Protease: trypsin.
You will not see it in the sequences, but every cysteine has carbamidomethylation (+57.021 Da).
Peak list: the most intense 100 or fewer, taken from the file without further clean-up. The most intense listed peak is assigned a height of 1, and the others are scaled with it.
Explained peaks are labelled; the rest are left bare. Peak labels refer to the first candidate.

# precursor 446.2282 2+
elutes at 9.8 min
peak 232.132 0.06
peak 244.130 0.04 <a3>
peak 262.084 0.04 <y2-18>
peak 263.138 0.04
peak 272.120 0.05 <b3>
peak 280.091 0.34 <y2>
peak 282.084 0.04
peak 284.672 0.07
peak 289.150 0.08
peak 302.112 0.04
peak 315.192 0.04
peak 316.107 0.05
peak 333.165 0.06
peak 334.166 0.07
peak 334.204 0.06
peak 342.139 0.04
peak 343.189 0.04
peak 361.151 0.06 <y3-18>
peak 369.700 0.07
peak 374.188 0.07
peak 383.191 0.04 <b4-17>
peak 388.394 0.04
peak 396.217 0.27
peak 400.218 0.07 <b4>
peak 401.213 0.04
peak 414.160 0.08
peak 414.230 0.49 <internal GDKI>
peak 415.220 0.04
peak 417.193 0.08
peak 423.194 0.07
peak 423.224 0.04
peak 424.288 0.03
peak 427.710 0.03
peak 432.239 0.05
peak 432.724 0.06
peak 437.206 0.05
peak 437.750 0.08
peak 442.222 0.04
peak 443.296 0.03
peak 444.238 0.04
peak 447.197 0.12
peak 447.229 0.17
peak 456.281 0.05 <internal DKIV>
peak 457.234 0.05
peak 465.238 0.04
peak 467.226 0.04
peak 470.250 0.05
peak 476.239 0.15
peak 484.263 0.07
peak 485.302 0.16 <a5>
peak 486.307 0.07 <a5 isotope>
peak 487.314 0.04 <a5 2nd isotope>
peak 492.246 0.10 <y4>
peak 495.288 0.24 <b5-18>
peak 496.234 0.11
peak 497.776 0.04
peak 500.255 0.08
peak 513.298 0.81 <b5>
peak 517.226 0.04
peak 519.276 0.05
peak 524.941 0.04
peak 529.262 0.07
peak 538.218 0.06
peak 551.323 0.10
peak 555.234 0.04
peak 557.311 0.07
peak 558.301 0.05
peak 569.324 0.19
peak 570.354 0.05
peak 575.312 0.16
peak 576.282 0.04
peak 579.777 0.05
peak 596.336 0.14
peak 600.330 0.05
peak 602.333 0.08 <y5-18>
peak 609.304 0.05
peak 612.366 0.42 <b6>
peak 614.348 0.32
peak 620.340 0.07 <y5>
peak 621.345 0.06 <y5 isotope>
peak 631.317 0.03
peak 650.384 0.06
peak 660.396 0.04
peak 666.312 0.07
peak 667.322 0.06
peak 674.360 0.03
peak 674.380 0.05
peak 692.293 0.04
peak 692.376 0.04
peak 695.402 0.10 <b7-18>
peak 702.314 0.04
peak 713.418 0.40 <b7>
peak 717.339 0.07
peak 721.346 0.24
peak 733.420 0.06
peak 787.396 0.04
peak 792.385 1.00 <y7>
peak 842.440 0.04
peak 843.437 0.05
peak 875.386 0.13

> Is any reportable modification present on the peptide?
No.

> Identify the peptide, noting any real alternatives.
{"VGDKIVTC": 0.99}

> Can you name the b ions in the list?
b3, b4, b5, b6 and b7.